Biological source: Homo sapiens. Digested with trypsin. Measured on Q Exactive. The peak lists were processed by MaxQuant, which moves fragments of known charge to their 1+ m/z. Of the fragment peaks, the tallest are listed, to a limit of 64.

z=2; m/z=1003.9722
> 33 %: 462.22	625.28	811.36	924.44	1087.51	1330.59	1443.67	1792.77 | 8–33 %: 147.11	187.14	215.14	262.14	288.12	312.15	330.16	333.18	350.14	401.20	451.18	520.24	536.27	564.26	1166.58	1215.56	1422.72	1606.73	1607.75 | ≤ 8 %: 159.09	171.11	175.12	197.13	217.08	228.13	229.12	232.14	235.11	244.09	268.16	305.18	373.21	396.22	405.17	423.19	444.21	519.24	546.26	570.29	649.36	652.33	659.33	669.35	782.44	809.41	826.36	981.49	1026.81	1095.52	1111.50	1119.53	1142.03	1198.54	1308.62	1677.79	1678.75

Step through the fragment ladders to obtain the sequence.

Since the precursor at m/z 1003.9722 has charge 2+, its neutral mass is 2005.930 Da.

y series (read from the C-terminus; start 19.018, water plus a proton):
y1 147.11: +128.09 = K
y2 262.14: +115.03 = D
y3 333.18: +71.04 = A
y4 462.22: +129.04 = E
y5 625.28: +163.06 = Y
y6 811.36: +186.08 = W
y7 924.44: +113.08 = L/I
y8 1087.51: +163.07 = Y
y9 1215.56: +128.05 = Q
y10 1330.59: +115.03 = D
y11 1443.67: +113.08 = L/I
y12 1606.73: +163.06 = Y
Intact peptide (MH+) less the final y ion: 400.21 = residues not identified by this step

Series: b; read from: N-terminus; start: a proton (1.007):
b2 215.14: +214.13 = a gap that could be L/I + T
b3 330.16: +115.02 = D
b4 401.20: +71.04 = A
b5 564.26: +163.06 = Y

What the steps support is [gap 214.13]DAYLDQYLWYEADK; they leave the rest open. Any L could be I.

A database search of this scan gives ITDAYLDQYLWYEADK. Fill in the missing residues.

IT accounts for the 214.13 gap (calc. 214.132).
The peptide's calculated mass is 2005.931 Da.

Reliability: 99%
Marked peaks: 147.11 (y1), 159.09 (Imm-W), 187.14 (a2), 197.13 (b2-H2O), 215.14 (b2), 217.08 (internal-TD), 229.12 (internal-LD), 235.11 (internal-AY), 244.09 (internal-DQ), 262.14 (y2), 288.12 (internal-TDA), 312.15 (b3-H2O), 330.16 (b3), 333.18 (y3), 350.14 (internal-DAY), 373.21 (a4), 401.20 (b4), 444.21 (y4-H2O), 451.18 (internal-TDAY), 462.22 (y4), 520.24 (internal-YLDQ), 536.27 (a5), 546.26 (b5-H2O), 564.26 (b5), 625.28 (y5), 659.33 (b6-H2O), 811.36 (y6), 924.44 (y7), 1087.51 (y8), 1198.54 (y9-NH3), 1215.56 (y9), 1330.59 (y10), 1443.67 (y11), 1606.73 (y12), 1607.75 (y12 isotope)